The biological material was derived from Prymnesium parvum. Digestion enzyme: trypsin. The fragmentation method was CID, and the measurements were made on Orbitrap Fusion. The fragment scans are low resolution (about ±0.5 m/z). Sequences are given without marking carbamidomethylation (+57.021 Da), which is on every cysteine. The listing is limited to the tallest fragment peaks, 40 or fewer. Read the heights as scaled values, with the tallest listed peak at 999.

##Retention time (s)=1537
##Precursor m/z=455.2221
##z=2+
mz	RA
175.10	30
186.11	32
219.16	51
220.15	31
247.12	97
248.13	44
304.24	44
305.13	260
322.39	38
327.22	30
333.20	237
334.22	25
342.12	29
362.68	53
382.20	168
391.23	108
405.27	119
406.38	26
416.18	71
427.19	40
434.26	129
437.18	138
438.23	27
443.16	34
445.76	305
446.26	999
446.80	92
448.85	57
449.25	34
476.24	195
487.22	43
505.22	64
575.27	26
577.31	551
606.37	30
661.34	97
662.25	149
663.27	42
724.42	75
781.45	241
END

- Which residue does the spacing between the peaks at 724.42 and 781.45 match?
  The two peaks differ by 57.03; this matches glycine (G), residue mass 57.02.

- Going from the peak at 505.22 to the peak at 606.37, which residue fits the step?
  gap=101.15; residue=threonine (T); residue mass=101.05

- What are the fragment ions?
  y1 = 175.10 | y2 = 304.24 | y3 = 405.27 | y4 = 476.24 | y5 = 577.31 | y6 = 724.42 | y7 = 781.45 | y7^2 = 391.23 | b3 = 186.11 | b4 = 333.20 | b5 = 434.26 | b6 = 505.22 | b7 = 606.37 | y7-H2O^2 = 382.20 | b5-H2O = 416.18 | b6-H2O = 487.22 | parent-H2O^2 = 446.26 | y3 M+1 = 406.38

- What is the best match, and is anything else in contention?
  GAGFTATER
Estimated confidence: 99%

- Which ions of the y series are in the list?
  y1, y2, y3, y4, y5, y6 and y7.

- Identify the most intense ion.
  m/z 446.26: parent-H2O^2, the whole peptide after loss of water.